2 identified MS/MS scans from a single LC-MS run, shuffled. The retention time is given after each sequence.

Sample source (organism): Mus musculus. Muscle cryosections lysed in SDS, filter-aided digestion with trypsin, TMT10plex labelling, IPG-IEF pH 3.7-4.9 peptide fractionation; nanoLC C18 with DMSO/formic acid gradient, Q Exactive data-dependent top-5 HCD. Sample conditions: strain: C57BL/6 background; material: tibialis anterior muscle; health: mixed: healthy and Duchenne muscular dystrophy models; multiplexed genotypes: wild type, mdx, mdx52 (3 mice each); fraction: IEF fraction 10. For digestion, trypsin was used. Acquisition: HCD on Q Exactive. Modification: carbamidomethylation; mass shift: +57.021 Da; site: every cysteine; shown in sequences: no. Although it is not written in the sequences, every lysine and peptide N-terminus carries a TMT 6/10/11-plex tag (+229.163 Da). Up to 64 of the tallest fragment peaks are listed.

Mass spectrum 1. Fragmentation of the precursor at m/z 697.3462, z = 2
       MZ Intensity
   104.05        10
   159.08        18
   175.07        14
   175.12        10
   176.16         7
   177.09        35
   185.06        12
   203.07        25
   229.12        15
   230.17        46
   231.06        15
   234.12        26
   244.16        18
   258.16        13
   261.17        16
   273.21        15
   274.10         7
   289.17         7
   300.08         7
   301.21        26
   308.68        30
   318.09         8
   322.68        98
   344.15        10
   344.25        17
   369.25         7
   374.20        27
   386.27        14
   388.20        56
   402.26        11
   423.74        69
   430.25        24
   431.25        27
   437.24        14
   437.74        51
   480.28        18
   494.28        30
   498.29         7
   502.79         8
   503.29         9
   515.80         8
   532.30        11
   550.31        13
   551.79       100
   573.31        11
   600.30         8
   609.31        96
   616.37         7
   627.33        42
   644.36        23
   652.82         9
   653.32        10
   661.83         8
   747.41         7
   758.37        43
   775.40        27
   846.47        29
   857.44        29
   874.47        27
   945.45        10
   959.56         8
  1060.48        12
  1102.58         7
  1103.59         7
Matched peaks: M immonium = 104.05; y2-18 = 159.08; int(DS-28) = 175.07; y2 = 177.09; int(DS-18) = 185.06; int(DS) = 203.07; int(LD) = 229.12; tag ion = 230.17; int(DD) = 231.06; y3-18 = 274.10; int(DDS-18) = 300.08; int(DDS) = 318.09; int(LDD) = 344.15; b1 = 386.27; b5(2+) = 437.74; b6(2+) = 494.28; b2-17 = 498.29; b7(2+) = 551.79; b8-18(2+) = 600.30; b8(2+) = 609.31; a3 = 616.37; b3-17 = 627.33; b3 = 644.36; b9(2+) = 652.82; b9(2+) 13C = 653.32; b4-17 = 758.37; b4 = 775.40; a5 = 846.47; b5-17 = 857.44; b5 = 874.47; b7 = 1102.58; b7 13C = 1103.59
Likeliest peptide: REEMVLDDSA, very high, 99%
RT: 34.9 min

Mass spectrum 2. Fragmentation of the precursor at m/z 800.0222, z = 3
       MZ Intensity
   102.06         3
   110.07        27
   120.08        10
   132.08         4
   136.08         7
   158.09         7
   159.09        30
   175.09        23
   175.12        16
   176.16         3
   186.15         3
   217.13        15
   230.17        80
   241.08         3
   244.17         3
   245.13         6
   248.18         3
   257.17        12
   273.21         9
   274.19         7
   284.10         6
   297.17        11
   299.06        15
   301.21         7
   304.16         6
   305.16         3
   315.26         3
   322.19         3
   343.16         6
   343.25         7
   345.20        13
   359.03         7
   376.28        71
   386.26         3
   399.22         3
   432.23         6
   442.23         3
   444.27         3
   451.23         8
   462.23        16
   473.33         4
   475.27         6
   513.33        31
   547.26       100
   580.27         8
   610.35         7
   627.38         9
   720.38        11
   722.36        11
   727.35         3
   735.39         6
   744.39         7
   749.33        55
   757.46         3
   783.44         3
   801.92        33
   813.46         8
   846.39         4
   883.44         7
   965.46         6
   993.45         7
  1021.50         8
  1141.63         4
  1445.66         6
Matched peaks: H immonium = 110.07; F immonium = 120.08; W immonium = 159.09; int(PF-28) = 217.13; tag ion = 230.17; int(PF) = 245.13; y2(2+) = 257.17; b1 = 345.20; y1 = 376.28; b2 = 432.23; y2 = 513.33; b3 = 547.26; y3-17 = 610.35; y3 = 627.38; b4 = 749.33; y4 = 813.46; b5 = 846.39; a6 = 965.46; b6 = 993.45
Likeliest peptide: DSDW(ox)PFCSDDDWNHK, high, 90%
RT: 46.0 min